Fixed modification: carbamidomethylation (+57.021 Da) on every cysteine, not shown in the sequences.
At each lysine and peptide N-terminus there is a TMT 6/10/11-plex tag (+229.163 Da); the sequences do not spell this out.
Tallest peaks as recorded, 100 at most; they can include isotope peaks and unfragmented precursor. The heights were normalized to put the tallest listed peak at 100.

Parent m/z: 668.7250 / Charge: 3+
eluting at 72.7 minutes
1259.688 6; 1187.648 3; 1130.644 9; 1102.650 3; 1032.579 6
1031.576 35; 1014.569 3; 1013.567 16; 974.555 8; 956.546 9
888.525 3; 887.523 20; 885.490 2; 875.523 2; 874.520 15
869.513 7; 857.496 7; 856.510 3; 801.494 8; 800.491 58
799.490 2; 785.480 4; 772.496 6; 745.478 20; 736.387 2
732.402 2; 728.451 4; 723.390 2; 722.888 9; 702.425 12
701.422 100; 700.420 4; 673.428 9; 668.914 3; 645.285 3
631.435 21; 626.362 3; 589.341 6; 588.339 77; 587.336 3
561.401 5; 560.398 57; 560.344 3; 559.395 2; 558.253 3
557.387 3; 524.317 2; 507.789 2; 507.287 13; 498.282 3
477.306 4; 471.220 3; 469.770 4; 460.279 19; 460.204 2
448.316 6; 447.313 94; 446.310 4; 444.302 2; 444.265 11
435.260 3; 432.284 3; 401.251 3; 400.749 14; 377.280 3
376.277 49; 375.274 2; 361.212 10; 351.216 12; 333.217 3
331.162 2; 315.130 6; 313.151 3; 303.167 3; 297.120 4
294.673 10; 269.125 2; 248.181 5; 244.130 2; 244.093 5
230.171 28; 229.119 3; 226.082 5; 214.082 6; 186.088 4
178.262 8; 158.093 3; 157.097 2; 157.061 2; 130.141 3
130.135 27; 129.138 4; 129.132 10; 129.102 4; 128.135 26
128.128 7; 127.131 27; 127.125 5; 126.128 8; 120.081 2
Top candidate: MVQLVSSGVENALAK
P(correct): 99%
PTMs: only the fixed ones; Precursor error: +2.0 ppm; Matched intensity: 84%; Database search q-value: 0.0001; Observed mass: 2003.153 Da; Stretches of unproven order: none
Assigned peaks: 126.128 reporter ion, 127.125 reporter ion, 127.131 reporter ion, 128.128 reporter ion, 128.135 reporter ion, 129.102 GV-28 internal, 129.132 reporter ion, 129.138 reporter ion, 130.135 reporter ion, 130.141 reporter ion, 157.097 GV internal, 158.093 NA-28 internal, 186.088 NA internal, 226.082 EN-18 internal, 229.119 VE internal, 230.171 intact tag, 244.093 EN internal, 244.130 SGV internal, 297.120 ENA-18 internal, 315.130 ENA internal, 331.162 VSSG internal, 333.217 a1, 361.212 b1, 376.277 y1, 377.280 y1 13C, 432.284 a2, 447.313 y2, 448.316 y2 13C, 460.279 b2, 560.344 a3, 560.398 y3, 561.401 y3 13C, 588.339 b3, 589.341 b3 13C, 631.435 y4, 673.428 a4, 701.422 b4, 702.425 b4 13C, 728.451 y5-17, 745.478 y5, 772.496 a5, 800.491 b5, 801.494 b5 13C, 856.510 y6-18, 857.496 y6-17, 869.513 b6-18, 874.520 y6, 875.523 y6 13C, 887.523 b6, 888.525 b6 13C, 956.546 b7-18, 974.555 b7, 1013.567 b8-18, 1014.569 b8-18 13C, 1031.576 b8, 1032.579 b8 13C, 1102.650 a9, 1130.644 b9, 1187.648 y10-17, 1259.688 b10

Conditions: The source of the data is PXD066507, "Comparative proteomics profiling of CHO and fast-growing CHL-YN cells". Material from Cricetulus griseus was analysed. Recorded for this sample: tmt channels: CHO-K1-IgG cells, CHL-YN-IgG cells, lung tissue (triplicates); fraction: 24. Protease: trypsin. Spectra from Orbitrap Fusion Lumos, fragmentation method HCD.